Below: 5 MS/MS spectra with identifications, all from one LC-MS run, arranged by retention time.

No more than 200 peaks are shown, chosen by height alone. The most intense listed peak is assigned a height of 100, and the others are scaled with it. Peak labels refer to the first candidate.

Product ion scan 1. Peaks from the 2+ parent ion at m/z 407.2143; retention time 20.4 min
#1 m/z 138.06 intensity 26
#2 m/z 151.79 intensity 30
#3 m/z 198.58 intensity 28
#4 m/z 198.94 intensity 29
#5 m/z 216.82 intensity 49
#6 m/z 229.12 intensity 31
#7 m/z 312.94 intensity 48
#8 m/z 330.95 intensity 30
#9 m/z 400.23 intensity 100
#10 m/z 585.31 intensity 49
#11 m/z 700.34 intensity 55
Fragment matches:
400.23  y4
585.31  y6
700.34  y7
229.12  b2
Call: IDGQPAGR (confidence 85%)
Mods: none
Monoisotopic mass: 812.4141 Da

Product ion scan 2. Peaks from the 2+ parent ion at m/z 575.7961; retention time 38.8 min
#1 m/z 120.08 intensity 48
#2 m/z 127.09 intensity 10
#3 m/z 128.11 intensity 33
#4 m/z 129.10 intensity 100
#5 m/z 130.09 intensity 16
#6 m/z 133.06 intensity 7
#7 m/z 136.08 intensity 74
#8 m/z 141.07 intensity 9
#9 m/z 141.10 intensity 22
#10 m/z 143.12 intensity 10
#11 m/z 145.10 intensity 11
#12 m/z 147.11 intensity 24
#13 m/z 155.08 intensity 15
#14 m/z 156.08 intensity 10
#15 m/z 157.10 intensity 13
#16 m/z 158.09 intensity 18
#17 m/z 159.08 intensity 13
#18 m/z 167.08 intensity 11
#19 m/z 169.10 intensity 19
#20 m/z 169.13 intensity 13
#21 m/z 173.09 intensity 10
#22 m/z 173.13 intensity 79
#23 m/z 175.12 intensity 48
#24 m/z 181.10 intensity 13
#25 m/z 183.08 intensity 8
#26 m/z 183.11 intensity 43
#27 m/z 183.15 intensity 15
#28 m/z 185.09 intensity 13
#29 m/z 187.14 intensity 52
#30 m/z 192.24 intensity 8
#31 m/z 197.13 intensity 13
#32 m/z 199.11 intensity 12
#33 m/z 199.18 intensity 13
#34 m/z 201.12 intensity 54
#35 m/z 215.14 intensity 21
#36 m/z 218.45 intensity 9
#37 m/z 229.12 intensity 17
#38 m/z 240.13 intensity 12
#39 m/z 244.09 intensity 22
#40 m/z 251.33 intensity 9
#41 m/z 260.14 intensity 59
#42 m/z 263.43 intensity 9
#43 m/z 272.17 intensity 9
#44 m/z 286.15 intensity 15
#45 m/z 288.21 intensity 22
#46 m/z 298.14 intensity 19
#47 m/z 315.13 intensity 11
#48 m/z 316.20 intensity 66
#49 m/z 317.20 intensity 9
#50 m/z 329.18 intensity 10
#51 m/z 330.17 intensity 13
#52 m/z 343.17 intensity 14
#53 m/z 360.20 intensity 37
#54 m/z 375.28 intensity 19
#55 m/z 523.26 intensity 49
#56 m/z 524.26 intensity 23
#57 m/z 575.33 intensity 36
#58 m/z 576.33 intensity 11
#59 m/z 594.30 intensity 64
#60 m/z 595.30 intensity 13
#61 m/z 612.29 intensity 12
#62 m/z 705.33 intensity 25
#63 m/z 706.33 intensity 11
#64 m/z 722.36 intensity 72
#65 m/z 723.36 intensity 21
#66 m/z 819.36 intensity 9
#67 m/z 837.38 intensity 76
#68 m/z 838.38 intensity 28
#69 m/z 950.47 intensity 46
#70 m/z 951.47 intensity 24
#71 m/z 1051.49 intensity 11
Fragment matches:
175.12  y1
360.20  y4
523.26  y5
594.30  y6
722.36  y7
837.38  y8
950.47  y9
201.12  b2
158.09  y1-NH3
286.15  y3-NH3
343.17  y4-NH3
705.33  y7-NH3
819.36  y8-H2O
183.11  b2-H2O
173.13  a2
187.14  internal TL-CO
197.13  internal TL-H2O
215.14  internal TL
229.12  internal LD
244.09  internal DQ
136.08  imm Y
524.26  y5 13C
595.30  y6 13C
706.33  y7-NH3 13C
723.36  y7 13C
838.38  y8 13C
Call: VTLDQAYGGAR (confidence 99%)
Mods: none
Monoisotopic mass: 1149.5778 Da

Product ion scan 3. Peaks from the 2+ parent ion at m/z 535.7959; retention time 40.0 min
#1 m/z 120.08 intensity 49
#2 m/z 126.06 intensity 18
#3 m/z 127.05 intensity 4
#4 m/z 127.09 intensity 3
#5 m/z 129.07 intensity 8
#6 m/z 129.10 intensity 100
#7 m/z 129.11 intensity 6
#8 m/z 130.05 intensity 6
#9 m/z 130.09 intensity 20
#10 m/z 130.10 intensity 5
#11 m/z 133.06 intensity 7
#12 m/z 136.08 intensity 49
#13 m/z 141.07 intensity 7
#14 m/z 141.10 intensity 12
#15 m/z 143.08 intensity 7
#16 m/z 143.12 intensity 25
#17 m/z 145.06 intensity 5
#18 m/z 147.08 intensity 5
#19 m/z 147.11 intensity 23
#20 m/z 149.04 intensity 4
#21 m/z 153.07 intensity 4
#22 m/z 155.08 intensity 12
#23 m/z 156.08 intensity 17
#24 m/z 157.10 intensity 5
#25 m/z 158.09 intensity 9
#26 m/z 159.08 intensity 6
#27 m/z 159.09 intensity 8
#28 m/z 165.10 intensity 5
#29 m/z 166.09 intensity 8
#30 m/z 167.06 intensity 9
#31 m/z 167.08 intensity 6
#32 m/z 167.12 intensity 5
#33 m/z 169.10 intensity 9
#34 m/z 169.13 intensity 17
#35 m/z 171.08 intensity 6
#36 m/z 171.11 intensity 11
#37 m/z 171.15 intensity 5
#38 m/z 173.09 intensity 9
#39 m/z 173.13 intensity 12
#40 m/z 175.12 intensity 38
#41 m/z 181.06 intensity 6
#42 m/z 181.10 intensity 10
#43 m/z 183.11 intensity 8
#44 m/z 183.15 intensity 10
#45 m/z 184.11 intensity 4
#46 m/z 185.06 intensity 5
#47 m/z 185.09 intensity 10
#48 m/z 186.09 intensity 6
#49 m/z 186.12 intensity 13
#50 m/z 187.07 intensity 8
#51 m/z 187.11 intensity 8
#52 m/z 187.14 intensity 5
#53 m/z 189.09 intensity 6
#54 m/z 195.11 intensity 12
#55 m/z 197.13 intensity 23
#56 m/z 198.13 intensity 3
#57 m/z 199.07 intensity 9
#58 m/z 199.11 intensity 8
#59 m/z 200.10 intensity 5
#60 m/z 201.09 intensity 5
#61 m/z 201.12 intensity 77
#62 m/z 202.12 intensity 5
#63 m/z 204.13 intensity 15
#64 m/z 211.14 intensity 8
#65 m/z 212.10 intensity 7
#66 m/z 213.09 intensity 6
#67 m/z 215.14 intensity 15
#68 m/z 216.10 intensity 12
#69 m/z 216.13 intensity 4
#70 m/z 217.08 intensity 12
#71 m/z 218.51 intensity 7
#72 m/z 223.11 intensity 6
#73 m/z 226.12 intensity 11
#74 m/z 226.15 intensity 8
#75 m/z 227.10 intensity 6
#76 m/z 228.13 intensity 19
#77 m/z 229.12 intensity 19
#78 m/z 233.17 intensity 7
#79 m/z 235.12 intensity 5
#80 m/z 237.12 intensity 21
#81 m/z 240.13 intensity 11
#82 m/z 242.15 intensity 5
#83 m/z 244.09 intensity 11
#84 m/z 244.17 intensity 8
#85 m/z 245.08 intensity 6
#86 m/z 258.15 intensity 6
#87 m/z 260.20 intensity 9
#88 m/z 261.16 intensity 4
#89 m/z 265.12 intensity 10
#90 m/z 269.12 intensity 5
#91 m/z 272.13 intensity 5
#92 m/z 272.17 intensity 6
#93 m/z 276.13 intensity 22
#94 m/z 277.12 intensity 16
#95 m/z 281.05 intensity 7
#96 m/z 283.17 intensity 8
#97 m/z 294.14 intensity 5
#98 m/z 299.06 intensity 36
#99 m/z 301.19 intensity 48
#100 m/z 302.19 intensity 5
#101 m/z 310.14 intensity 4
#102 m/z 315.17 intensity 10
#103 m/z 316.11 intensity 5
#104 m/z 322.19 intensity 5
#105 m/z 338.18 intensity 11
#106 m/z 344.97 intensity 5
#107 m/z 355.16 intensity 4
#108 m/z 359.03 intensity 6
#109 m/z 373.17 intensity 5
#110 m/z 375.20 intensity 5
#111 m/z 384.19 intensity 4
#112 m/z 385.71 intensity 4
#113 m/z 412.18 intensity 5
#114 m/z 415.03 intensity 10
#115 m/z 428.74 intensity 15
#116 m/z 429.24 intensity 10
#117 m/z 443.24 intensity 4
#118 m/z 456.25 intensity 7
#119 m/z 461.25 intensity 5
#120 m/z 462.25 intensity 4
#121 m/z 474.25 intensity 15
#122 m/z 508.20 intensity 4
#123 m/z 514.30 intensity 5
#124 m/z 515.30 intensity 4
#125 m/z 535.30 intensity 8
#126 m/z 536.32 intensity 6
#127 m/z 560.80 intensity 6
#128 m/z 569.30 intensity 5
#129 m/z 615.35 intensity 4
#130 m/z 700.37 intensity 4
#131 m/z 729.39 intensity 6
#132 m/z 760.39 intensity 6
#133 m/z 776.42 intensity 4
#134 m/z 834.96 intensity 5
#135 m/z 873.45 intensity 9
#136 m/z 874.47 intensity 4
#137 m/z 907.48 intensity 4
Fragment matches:
147.11  y1
204.13  y2
301.19  y3
514.30  y5
615.35  y6
729.39  y7
229.12  b2
456.25  b4
129.10  y1-H2O
130.09  y1-NH3
186.12  y2-H2O
187.11  y2-NH3
201.12  a2
202.12  a2 13C
302.19  y3 13C
Call: DLLNTNVPGK (confidence 85%)
Mods: none
Monoisotopic mass: 1069.5768 Da

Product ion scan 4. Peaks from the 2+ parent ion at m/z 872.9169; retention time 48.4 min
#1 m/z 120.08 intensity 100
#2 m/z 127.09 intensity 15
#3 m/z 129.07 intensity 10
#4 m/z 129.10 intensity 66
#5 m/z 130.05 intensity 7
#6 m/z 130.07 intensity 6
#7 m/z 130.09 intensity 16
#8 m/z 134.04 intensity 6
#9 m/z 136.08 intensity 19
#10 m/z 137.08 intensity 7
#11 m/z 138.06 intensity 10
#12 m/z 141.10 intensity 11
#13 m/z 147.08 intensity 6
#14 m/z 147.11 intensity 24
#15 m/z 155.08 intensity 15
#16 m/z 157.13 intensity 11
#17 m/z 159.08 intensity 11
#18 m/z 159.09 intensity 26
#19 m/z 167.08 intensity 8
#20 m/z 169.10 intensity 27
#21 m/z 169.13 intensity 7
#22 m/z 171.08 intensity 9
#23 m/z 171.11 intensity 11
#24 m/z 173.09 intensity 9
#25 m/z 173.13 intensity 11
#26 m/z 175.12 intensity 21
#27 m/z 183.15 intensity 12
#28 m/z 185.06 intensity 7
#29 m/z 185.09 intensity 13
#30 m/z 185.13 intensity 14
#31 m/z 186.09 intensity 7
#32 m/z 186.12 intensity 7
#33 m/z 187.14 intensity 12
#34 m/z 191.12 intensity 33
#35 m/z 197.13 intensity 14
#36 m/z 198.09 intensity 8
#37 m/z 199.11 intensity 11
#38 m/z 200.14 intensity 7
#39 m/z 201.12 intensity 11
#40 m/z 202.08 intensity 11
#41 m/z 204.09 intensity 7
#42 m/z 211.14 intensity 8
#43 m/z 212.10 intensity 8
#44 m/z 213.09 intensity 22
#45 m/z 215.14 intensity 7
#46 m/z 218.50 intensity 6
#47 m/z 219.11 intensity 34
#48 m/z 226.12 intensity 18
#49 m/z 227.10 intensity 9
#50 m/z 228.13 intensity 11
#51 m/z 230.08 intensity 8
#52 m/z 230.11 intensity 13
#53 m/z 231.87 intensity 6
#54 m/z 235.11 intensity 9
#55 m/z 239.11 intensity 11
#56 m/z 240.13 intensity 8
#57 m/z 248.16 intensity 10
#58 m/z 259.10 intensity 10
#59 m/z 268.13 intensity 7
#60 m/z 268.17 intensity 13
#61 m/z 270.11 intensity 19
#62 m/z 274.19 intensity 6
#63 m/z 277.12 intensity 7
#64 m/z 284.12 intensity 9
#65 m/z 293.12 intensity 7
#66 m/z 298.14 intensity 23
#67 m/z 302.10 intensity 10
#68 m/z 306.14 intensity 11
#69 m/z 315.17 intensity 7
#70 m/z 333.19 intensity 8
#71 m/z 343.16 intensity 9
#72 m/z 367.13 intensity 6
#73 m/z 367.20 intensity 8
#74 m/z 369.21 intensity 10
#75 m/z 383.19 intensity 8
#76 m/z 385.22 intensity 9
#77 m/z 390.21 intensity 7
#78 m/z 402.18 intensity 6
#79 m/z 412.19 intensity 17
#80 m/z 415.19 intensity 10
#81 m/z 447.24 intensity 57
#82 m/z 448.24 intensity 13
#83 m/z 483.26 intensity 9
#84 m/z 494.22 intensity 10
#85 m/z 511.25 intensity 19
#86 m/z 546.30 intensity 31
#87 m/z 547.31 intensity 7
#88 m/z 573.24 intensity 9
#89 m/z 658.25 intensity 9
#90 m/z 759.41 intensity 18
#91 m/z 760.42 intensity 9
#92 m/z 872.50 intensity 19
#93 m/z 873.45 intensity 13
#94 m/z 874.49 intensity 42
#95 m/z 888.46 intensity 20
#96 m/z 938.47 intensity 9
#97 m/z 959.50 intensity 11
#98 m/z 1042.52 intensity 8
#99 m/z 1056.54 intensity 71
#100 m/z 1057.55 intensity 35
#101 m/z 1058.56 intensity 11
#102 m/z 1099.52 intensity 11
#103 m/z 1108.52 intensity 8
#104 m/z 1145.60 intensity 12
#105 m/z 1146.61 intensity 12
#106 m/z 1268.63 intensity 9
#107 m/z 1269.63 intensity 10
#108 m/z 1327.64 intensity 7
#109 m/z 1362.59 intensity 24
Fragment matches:
147.11  y1
333.19  y2
390.21  y3
447.24  y4
546.30  y5
759.41  y7
888.46  y8
959.50  y9
1056.54  y10
1268.63  y12
219.11  b2
306.14  b3
129.10  y1-H2O
130.09  y1-NH3
402.18  b4-H2O
191.12  a2
259.10  internal SNG
270.11  internal GPD
284.12  internal DPA
298.14  internal PAE
343.16  internal ENV
412.19  internal PAEN
511.25  internal PAENV
120.08  imm F
159.09  imm W
448.24  y4 13C
547.31  y5 13C
1057.55  y10 13C
1058.56  y10 13C2
1269.63  y12 13C
Call: FASNGPDPAENVVGGWK (confidence 99%)
Mods: none
Monoisotopic mass: 1743.8216 Da

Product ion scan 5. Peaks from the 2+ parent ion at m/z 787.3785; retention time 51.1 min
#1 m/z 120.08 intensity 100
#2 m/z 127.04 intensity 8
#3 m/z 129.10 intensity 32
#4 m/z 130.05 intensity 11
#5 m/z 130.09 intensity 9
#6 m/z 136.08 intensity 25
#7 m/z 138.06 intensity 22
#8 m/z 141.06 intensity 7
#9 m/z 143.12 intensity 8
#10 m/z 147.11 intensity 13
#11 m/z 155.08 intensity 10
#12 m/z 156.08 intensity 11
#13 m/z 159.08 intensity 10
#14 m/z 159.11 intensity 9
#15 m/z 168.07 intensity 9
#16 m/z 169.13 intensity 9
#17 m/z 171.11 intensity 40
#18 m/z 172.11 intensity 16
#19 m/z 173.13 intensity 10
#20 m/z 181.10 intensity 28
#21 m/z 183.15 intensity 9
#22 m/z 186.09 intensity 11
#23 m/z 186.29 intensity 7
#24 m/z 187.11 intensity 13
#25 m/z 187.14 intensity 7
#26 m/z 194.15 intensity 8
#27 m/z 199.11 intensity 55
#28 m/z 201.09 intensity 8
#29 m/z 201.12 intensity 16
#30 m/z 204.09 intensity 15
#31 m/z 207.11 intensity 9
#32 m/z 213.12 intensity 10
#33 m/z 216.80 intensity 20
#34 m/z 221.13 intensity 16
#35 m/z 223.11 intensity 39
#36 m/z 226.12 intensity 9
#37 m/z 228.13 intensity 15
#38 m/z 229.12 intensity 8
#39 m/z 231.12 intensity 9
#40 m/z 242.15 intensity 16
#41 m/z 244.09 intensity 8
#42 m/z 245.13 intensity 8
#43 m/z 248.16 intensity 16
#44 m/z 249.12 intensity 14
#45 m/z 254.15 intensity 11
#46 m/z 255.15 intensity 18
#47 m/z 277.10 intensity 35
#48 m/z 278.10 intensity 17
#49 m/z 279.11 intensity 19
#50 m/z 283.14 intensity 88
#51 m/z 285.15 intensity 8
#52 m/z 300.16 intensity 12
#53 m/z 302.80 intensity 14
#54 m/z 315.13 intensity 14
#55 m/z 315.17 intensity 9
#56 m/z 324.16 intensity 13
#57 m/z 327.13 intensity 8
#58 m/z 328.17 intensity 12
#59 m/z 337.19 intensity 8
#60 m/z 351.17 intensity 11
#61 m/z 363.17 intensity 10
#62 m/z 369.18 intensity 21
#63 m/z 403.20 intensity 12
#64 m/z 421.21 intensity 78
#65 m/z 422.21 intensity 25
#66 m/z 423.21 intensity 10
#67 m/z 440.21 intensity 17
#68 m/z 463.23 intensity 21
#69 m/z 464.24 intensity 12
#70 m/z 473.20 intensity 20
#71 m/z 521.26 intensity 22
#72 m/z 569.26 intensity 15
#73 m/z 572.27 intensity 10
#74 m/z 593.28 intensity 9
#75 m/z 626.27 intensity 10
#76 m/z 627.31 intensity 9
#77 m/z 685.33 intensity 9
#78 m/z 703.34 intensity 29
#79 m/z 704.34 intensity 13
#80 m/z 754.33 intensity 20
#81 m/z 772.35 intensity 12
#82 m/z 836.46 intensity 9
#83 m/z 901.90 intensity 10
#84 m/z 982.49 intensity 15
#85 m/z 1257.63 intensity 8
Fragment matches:
223.11  y2
324.16  y3
421.21  y4
703.34  y7
300.16  b3
772.35  b8
403.20  y4-H2O
685.33  y7-H2O
369.18  b4-H2O
440.21  b5-H2O
569.26  b6-H2O
754.33  b8-H2O
159.08  a2
254.15  internal VPG
283.14  internal PGQ
315.13  internal AEN
120.08  imm F
422.21  y4 13C
704.34  y7 13C
Call: EGLSAENAVPGQPTFG (confidence 90%)
Mods: none
Monoisotopic mass: 1572.7420 Da

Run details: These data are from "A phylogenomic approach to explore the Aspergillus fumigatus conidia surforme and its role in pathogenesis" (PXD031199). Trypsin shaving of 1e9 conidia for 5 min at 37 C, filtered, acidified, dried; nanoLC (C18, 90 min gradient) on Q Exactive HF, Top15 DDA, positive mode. Conditions of this sample: material: conidial surface peptides (trypsin shaving); medium: potato dextrose agar. The peptides come from proteins digested with trypsin. MS/MS acquired on Q Exactive HF.